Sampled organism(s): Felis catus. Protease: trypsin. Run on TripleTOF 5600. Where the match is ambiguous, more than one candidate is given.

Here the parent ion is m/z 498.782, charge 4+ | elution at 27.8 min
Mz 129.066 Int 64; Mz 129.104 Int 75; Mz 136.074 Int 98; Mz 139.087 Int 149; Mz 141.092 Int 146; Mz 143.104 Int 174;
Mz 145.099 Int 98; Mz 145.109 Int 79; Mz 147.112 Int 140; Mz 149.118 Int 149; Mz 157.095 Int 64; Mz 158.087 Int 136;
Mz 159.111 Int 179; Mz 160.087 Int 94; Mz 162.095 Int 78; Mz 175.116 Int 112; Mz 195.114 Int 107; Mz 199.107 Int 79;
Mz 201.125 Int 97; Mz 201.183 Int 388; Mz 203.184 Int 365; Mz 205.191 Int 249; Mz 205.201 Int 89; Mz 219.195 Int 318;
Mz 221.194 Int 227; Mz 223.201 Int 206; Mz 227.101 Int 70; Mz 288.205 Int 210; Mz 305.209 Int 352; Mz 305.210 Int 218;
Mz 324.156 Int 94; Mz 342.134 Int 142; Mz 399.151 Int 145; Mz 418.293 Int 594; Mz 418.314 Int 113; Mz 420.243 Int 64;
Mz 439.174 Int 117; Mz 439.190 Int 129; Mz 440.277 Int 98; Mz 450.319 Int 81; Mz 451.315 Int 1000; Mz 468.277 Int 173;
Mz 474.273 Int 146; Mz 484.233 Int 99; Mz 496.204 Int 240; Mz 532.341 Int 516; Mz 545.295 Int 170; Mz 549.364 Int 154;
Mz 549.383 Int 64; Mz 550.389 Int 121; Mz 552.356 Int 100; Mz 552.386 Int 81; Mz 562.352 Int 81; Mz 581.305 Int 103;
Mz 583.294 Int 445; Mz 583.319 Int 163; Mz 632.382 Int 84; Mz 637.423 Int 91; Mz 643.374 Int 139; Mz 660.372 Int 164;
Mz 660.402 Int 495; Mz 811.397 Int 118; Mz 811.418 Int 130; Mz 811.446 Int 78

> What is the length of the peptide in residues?
13 residues in total.

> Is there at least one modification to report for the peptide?
Yes, this peptide carries an iTRAQ 8-plex tag on the N-terminus and an iTRAQ 8-plex tag on K13.

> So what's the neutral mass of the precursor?
From (m/z − 1.00728) × 4 we get 1991.099 Da.

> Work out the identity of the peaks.
324.156  int PPE
399.151  int PEDG
418.293  b1
451.315  y1
496.204  int PPEDG
532.341  b2
550.389  y2
637.423  y3
643.374  b3-NH3
660.402  b3

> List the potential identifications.
(+304.21)-LNQPPEDGISSVK(+304.21) (secure, 99%)

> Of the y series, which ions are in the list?
y1, y2 and y3.